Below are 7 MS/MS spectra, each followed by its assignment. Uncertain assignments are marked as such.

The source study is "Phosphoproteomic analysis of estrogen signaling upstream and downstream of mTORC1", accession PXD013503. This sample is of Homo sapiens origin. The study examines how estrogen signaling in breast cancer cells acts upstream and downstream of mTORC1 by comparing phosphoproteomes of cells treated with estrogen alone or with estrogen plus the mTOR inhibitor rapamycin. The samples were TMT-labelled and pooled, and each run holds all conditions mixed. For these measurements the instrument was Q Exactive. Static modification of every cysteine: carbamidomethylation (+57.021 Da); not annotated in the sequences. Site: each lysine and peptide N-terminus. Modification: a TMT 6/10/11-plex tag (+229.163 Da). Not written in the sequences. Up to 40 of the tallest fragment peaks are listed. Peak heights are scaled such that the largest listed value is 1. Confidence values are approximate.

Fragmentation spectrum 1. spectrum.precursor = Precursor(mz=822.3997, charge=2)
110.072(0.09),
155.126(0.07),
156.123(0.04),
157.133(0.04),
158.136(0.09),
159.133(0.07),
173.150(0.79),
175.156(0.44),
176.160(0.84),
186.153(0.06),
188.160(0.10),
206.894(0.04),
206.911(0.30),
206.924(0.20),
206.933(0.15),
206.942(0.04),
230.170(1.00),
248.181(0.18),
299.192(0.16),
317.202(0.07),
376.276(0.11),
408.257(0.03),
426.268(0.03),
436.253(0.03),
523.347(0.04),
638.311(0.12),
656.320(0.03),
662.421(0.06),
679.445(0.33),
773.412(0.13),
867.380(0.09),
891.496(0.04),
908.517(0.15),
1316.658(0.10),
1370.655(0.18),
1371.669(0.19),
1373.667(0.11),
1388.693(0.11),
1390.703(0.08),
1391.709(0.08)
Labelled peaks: 376.276: y1 | 523.347: y2 | 679.445: y3 | 908.517: y5 | 317.202: b1 | 662.421: y3-NH3 | 891.496: y5-NH3 | 436.253: b2-H2O | 638.311: b4-H3PO4 | 867.380: b6-H3PO4 | 426.268: a2 | 773.412: p-H3PO4²⁺ | 110.072: imm H | 230.170: whole tag
Top hit: SHS(ph)DNDRFK (0.85); alternatively S(ph)HSDNDRFK (0.15)
Positional isomers that this scan does not fully resolve.
Error: -1.3 ppm | Backbone bonds with an ion: 5 of 8 | Neutral mass: 1642.785 Da

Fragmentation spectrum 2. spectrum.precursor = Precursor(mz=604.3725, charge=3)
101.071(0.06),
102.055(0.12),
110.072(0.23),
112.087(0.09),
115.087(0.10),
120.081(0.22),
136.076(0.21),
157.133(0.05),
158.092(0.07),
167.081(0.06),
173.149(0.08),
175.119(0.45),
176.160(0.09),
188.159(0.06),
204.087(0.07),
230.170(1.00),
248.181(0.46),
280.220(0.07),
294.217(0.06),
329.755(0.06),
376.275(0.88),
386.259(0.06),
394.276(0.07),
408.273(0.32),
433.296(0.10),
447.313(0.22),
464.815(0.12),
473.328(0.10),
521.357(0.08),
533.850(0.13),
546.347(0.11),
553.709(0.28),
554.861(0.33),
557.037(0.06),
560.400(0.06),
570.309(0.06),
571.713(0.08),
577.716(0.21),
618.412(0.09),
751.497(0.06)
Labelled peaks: none
Top hit: no peptide assigned
Neutral mass: 1810.096 Da

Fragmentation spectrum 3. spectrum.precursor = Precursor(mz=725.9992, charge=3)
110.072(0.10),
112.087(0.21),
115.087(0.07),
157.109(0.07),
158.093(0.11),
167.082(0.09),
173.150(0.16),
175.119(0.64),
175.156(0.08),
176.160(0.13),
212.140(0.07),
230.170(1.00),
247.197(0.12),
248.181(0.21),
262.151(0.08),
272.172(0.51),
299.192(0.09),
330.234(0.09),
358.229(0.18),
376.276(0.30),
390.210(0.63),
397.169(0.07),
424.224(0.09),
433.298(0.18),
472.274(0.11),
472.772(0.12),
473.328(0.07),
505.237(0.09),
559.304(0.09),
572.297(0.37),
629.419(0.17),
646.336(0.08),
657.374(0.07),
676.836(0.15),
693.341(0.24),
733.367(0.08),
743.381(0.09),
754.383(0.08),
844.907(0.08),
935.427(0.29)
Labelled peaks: 175.119: y1 | 390.210: y3 | 505.237: y4 | 358.229: b1 | 472.274: b2 | 559.304: b3 | 646.336: b4 | 733.367: b5 | 935.427: b7 | 157.109: y1-H2O | 158.093: y1-NH3 | 743.381: y6-NH3 | 572.297: y11-H3PO4²⁺ | 844.907: b15-H3PO4²⁺ | 330.234: a1 | 693.341: p-H3PO4³⁺ | 112.087: imm R-NH3 | 230.170: whole tag
Top hit: QNSSSSDSGGS(ph)IVRDSQR (0.50); alternatively QNSSSSDS(ph)GGSIVRDSQR (0.50)
Positional isomers that this scan does not fully resolve.
Neutral mass: 2174.976 Da

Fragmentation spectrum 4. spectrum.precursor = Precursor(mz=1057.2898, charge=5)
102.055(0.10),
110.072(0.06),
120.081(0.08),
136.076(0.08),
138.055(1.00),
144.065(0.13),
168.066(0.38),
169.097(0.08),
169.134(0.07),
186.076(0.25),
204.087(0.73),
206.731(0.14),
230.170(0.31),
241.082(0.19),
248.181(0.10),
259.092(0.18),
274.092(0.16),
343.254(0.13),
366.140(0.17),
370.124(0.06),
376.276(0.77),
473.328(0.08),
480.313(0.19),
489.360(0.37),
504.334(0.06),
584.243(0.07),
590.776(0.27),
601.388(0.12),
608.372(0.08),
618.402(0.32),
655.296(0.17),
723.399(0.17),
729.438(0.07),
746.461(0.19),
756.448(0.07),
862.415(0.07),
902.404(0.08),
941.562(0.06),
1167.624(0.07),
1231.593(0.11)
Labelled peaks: none
Top hit: not identified
Neutral mass: 5281.413 Da

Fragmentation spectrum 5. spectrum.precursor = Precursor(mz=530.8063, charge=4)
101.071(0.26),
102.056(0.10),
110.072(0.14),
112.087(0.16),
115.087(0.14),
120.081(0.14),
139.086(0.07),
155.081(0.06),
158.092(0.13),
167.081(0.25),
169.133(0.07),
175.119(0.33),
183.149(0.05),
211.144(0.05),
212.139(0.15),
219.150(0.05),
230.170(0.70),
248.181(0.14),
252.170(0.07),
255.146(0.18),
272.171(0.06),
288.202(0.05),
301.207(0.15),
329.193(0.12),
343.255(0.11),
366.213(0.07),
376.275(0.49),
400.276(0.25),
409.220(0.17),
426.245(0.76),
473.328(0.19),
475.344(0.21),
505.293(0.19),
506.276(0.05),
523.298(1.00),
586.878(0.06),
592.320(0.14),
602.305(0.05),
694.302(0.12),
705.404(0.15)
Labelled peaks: 175.119: y1 | 272.171: y2 | 329.193: y3 | 426.245: y4 | 523.298: y5 | 301.207: b1 | 400.276: b2 | 158.092: y1-NH3 | 255.146: y2-NH3 | 409.220: y4-NH3 | 506.276: y5-NH3 | 592.320: y6-H3PO4 | 705.404: y7-H3PO4 | 586.878: b9-NH3²⁺ | 155.081: int. PG | 183.149: int. PI-CO | 211.144: int. PI | 101.071: imm Q | 112.087: imm R-NH3 | 230.170: whole tag
Top hit: AVPGRRPILQLS(ph)PPGPR (0.99)
Error: -1.0 ppm | Backbone bonds with an ion: 7 of 16 | Neutral mass: 2119.196 Da

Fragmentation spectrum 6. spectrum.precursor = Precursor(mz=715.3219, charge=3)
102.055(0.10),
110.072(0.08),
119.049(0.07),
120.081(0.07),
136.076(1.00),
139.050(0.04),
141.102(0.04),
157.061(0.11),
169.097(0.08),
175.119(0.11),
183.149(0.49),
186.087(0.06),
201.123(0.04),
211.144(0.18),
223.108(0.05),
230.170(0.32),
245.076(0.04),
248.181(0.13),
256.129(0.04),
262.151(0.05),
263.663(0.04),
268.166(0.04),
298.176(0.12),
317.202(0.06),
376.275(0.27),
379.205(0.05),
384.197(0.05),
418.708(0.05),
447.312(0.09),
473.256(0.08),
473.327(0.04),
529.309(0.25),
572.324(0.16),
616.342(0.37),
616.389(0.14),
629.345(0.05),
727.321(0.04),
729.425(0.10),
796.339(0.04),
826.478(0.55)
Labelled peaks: 175.119: y1 | 262.151: y2 | 529.309: y5 | 616.342: y6 | 729.425: y7 | 826.478: y8 | 317.202: b1 | 727.321: b5 | 473.256: b3-H3PO4 | 572.324: b4-H3PO4 | 629.345: b5-H3PO4 | 796.339: b6-H3PO4 | 141.102: int. PA-CO | 169.097: int. PA | 183.149: int. PI-CO | 201.123: int. IS | 211.144: int. PI | 256.129: int. SPA | 268.166: int. PAV | 298.176: int. PIS | 136.076: imm Y | 230.170: whole tag
Top hit: SSS(ph)VGS(ph)SSSYPISPAVSR (0.20); alternatively SS(ph)SVGS(ph)SSSYPISPAVSR (0.20); alternatively SSS(ph)VGSSS(ph)SYPISPAVSR (0.10); alternatively SS(ph)SVGSSS(ph)SYPISPAVSR (0.10)
Positional isomers that this scan does not fully resolve.
Neutral mass: 2142.944 Da

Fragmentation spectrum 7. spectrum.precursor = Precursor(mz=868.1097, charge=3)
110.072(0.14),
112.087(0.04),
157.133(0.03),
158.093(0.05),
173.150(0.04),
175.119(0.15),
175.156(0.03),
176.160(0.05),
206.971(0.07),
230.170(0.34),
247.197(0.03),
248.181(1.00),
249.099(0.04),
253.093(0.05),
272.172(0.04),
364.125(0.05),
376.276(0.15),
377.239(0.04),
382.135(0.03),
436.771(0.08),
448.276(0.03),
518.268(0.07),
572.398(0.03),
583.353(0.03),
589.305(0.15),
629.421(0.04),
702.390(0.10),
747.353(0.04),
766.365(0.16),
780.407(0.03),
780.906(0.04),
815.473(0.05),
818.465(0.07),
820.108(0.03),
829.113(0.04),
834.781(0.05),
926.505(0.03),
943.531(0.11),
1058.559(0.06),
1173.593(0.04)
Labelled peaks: none
Top hit: unknown
Neutral mass: 2601.307 Da